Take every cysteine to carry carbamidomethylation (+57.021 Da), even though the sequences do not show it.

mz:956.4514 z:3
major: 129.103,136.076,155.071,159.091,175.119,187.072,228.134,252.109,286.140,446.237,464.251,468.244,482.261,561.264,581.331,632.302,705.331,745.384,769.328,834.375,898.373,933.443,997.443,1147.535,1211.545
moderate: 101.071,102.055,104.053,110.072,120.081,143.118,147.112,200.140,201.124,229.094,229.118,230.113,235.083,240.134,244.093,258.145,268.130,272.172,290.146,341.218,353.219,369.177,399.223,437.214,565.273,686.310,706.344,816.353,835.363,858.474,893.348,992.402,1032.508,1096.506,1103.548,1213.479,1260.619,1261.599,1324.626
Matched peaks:
m/z 175.12: y1+
m/z 290.15: y2+
m/z 437.21: y3+
m/z 565.27: y4+
m/z 769.33: y6+
m/z 898.37: y7+
m/z 997.44: y8+
m/z 1096.51: y9+
m/z 1211.55: y10+
m/z 1324.63: y11+
m/z 187.07: b2+
m/z 286.14: b3+
m/z 399.22: b4+
m/z 705.33: y6-CH4SO+
m/z 834.38: y7-CH4SO+
m/z 933.44: y8-CH4SO+
m/z 1032.51: y9-CH4SO+
m/z 1147.54: y10-CH4SO+
m/z 1260.62: y11-CH4SO+
m/z 268.13: b3-H2O+
m/z 482.26: b5-H2O+
m/z 581.33: b6-H2O+
m/z 102.06: a1+
m/z 258.15: a3+
m/z 101.07: imm Q
m/z 104.05: imm M
m/z 120.08: imm F
Suggested sequence: EGVITVEEGTGLENDLDVVEGM(+15.99)QFDR
How sure: tentative
Alternative assignments: EGVITVEEGTGLNNELDVVEGM(+15.99)QFDR as its M+1 isotope [tentative]
More than one peptide fits the precursor and some of the fragments.

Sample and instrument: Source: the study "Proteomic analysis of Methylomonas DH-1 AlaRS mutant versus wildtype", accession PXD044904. The analysed material came from Methylomonas sp. The sample: strain: DH-1; material: cells; medium: nitrate mineral salts medium with 20% methane. Protease for the digest: trypsin. Mass spectrometer: Q Exactive Plus. Fragmentation method: HCD.